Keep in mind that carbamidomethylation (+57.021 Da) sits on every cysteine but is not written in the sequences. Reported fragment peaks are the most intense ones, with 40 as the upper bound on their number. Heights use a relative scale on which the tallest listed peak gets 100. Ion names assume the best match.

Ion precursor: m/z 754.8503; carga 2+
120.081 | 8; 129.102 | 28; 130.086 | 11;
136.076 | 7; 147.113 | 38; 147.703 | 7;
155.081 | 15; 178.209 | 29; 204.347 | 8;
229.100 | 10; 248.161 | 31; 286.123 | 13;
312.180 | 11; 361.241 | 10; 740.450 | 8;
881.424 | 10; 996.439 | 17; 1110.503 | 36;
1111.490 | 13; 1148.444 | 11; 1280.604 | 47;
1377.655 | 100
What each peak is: y1 +K = 147.113, y2 +T = 248.161, y3 +I = 361.241, y7 = 881.424, y8 +D = 996.439, y9 +N = 1110.503, y11 +GL = 1280.604, y12 +P = 1377.655, b2 +MP = 229.100, b3 +G = 286.123, b10 = 1148.444, y1-H2O = 129.102, y1-NH3 = 130.086, int. PG = 155.081, imm F = 120.081
Sequences that fit: {"MPGLNDEEFDITK": "confident, 99%"}
Elemental formula: C65H101N15O24S
Precursor error: -0.3 ppm
Matched intensity: 82%
Bonds covered: 9 of 12
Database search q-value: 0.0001
Neutral mass: 1507.686 Da

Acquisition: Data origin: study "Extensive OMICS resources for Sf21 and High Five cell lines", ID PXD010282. The study's record names Spodoptera frugiperda and Trichoplusia ni. Sample details: strain: High Five; material: cells; extract: tryptic peptides, high pH reversed-phase prefractionated; method: MaxQuant Andromeda peak list, HCD FTMS. The proteins underwent trypsin digestion. Multiply charged fragments may be listed at their singly charged m/z, since the data were charge-deconvoluted.